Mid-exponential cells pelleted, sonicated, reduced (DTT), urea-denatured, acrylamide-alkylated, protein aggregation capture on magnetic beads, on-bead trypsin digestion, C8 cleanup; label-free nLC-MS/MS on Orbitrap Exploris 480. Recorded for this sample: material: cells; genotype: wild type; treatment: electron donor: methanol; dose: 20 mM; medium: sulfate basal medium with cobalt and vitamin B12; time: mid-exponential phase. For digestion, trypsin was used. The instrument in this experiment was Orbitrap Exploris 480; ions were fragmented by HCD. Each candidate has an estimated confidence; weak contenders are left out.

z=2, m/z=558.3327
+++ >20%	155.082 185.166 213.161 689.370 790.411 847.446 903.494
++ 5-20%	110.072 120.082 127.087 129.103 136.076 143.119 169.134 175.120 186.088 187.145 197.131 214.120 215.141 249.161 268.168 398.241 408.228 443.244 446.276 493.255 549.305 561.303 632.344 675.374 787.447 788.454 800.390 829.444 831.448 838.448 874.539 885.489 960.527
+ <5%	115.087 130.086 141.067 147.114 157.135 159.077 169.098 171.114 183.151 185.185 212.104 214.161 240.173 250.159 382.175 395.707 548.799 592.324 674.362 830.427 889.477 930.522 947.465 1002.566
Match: LVLTGADTGLR
Estimated confidence: probable
Molecular formula: C48H86N14O16
Bond coverage: 8 of 10
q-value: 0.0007
Observed mass: 1114.651 Da
Matched peaks: internal-TG-18 141.067 | internal-GL-28 143.119 | internal-TG 159.077 | internal-GL 171.114 | y1 175.120 | a2 185.166 | internal-LT-28 187.145 | internal-LT-18 197.131 | b2 213.161 | b2 M+1 214.161 | internal-LT 215.141 | y8^2+ 395.707 | y9-18^2+ 443.244 | y4 446.276 | y5 561.303 | y6 632.344 | y7 689.370 | y8 790.411 | y9-18 885.489 | y9 903.494 | y10 1002.566
Likely co-fragmented peptide: GPLGTPVGGGFR, charge 2, m/z 557.81; its peaks: b2 155.082 | b3 268.168 | y5 493.255 | y6 592.324 | y9 847.446 | y10 960.527